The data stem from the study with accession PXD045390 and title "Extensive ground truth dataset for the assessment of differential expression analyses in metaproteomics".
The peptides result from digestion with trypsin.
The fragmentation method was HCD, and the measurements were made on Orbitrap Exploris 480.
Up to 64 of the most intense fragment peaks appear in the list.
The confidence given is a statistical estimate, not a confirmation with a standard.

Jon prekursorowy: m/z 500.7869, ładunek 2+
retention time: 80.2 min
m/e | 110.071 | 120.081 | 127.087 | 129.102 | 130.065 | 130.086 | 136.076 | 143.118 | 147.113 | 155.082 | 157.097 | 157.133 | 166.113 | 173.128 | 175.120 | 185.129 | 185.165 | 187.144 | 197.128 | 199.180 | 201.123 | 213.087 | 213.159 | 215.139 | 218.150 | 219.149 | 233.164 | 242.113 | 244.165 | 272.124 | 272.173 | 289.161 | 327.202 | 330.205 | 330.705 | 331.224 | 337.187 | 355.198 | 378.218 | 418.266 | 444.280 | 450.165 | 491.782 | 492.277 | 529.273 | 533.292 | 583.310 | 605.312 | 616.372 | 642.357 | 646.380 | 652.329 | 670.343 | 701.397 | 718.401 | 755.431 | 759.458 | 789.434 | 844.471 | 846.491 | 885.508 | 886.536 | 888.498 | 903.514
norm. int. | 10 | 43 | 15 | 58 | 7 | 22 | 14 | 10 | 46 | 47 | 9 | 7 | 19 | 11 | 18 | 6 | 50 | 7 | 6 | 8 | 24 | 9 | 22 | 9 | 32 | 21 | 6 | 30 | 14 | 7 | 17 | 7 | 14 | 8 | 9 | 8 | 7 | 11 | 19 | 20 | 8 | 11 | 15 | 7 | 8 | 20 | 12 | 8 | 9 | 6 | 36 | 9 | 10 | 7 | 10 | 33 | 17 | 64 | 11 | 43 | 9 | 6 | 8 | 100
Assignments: 127.087 (a2) | 129.102 (y1-H2O) | 130.086 (y1-NH3) | 147.113 (y1) | 155.082 (b2) | 157.133 (IA-CO internal) | 185.129 (IA internal) | 201.123 (y2-NH3) | 218.150 (y2) | 242.113 (b3) | 327.202 (a4) | 337.187 (b4-H2O) | 355.198 (b4) | 418.266 (y4) | 491.782 (precursor-H2O(2+)) | 492.277 (precursor-NH3(2+)) | 533.292 (y5) | 583.310 (b6) | 646.380 (y6) | 652.329 (b7-H2O) | 670.343 (b7) | 759.458 (y7) | 846.491 (y8) | 885.508 (y9-H2O) | 903.514 (y9)
Top candidate: PGSLLDSIAK
Match confidence: very high
Monoisotopic mass: 999.5601 Da
Mass error: -0.8 ppm
Matched intensity: 53%
Bonds covered: 9 of 9
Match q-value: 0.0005
Protein's organism: Rhizobium johnstonii